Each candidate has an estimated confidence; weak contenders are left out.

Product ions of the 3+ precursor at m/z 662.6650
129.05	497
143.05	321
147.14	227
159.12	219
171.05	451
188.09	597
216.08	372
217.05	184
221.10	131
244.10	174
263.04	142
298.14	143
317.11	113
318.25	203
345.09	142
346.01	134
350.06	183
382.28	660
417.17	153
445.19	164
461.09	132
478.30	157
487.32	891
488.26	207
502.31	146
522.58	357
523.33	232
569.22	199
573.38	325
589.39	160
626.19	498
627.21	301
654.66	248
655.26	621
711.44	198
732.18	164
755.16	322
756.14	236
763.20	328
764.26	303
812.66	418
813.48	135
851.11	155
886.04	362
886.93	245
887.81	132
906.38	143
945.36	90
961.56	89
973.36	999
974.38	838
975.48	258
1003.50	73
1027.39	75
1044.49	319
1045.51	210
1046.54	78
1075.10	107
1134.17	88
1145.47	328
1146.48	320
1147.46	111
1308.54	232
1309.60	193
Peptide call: NTFDSIYTAPLHGGLHSR (confidence 99%)
Mods: none; Theoretical neutral mass: 1984.9755 Da; Mass error: -1.2 ppm; Explained intensity: 50%; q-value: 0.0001; Stretches of unproven order: N1-T2, P10-L11, G14-S17
Assigned peaks: y9 at 973.36 | y9^2 at 487.32 | y12^2 at 655.26 | a2 at 188.09 | y6 at 626.19 | y15^2 at 812.66 | b2 at 216.08 | y16^2 at 886.04 | y10^2 at 522.58 | y11 at 1145.47 | y7 at 763.20 | y11^2 at 573.38 | y14^2 at 755.16 | y10 at 1044.49 | y12 at 1308.54 | y10 iso1 at 1045.51 | y5 at 569.22 | y13^2 at 711.44 | y12 iso1 at 1309.60 | y2-H2O at 244.10 | y9-H2O^2 at 478.30 | b17^2 at 906.38 | b3-H2O at 345.09 | b4-NH3 at 461.09 | y10-NH3 at 1027.39

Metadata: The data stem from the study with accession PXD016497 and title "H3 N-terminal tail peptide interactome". Organism: Xenopus laevis. Experimental condition: material: egg extract; extract: biotinylated H3.3 N-terminal tail peptide pull-down, streptavidin beads. Cleavage enzyme: trypsin. Instrument used: Orbitrap Fusion. Fragmentation used: HCD. Fragment m/z values are accurate only to about 0.5.